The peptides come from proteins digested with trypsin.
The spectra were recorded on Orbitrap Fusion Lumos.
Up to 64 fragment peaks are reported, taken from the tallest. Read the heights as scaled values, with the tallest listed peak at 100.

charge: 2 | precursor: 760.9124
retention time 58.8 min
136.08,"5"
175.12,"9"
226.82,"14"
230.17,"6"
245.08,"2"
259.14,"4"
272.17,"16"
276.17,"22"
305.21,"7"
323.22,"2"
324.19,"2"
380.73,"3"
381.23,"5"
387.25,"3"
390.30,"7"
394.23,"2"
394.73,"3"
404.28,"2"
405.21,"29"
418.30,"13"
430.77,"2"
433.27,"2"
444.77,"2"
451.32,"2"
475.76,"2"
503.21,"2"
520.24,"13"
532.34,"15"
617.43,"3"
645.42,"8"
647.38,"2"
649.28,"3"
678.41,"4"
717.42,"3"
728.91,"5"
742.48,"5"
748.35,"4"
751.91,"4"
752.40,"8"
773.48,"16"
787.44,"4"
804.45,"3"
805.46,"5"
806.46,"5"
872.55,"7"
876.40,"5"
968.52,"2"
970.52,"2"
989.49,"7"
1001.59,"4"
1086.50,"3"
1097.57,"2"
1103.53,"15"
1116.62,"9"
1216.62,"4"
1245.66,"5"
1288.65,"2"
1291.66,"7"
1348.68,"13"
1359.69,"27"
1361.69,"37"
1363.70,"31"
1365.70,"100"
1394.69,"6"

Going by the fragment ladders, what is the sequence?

With a charge of 2+, the precursor at m/z 760.9124 amounts to 1519.810 Da as a neutral molecule.

y-ion ladder, read starting at the C-terminus, from H2O plus a proton (19.018):
y1 175.12: +156.10 = R
y2 276.17: +101.05 = T
y3 405.21: +129.04 = E
y4 520.24: +115.03 = D
y5 649.28: +129.04 = E
y6 748.35: +99.07 = V
y7 876.40: +128.05 = Q
y8 989.49: +113.09 = L/I
y9 1103.53: +114.04 = N
Subtract the last y ion from the whole peptide (MH+): 417.29 = L/I with the terminal +304.21

Starting from a proton (1.007), the b series reads from the N-terminus:
b1 418.30: +417.29 = L/I with the terminal +304.21
b2 532.34: +114.04 = N
b3 645.42: +113.08 = L/I
b4 773.48: +128.06 = Q
b5 872.55: +99.07 = V
b6 1001.59: +129.04 = E
b7 1116.62: +115.03 = D
b8 1245.66: +129.04 = E
Mass difference, last b ion to MH+ minus H2O: 257.15 = a gap, perhaps R + T

Peptide match (tmtpro)-LNLQVEDETR; calc. mass 1519.817 Da. The mass differences alone cannot distinguish L from I.

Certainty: secure
Marked peaks:
y1: 175.12
y2-NH3: 259.14
y2: 276.17
cleaved tag: 305.21
a1: 390.30
y3: 405.21
b1: 418.30
y4-NH3: 503.21
y4: 520.24
b2: 532.34
a3: 617.43
b3: 645.42
y5: 649.28
y6: 748.35
parent-H2O 2+: 751.91
parent-NH3 2+: 752.40
b4: 773.48
b5: 872.55
y7: 876.40
y8: 989.49
b6: 1001.59
y9-NH3: 1086.50
y9: 1103.53
b7: 1116.62
b8: 1245.66